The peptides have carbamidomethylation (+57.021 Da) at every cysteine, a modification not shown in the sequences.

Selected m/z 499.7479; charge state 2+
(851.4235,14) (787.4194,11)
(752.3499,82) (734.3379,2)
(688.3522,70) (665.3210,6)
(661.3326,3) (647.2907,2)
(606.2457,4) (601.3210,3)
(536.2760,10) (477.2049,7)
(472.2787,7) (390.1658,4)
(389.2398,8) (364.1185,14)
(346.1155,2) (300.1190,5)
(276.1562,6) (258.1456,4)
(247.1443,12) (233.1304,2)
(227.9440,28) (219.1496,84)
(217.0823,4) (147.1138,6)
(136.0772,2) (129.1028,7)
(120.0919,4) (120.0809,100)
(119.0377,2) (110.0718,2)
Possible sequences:
#1 FVSEM[Oxidation]LEK	99%
Monoisotopic mass: 997.4790 Da | Error: +2.2 ppm | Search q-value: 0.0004 | Neutral mass: 997.481 Da
Assigned peaks:
120.0809	imm F
219.1496	a2
752.3499	y6
688.3522	y6-CH4SO
364.1185	internal SEM[Oxidation]
851.4235	y7
247.1443	b2
787.4194	y7-CH4SO
536.2760	y4
389.2398	y3
472.2787	y4-CH4SO
129.1028	y1-H2O
477.2049	internal SEM[Oxidation]L
276.1562	y2
147.1138	y1
665.3210	y5
217.0823	internal SE
258.1456	y2-H2O
601.3210	y5-CH4SO
734.3379	y6-H2O

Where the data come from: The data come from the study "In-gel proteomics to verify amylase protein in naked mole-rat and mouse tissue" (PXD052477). Organisms in this study: Mus musculus and Heterocephalus glaber. Proteins were proteolysed with trypsin. Peptides were fragmented with HCD and the spectra were recorded on Orbitrap Exploris 480.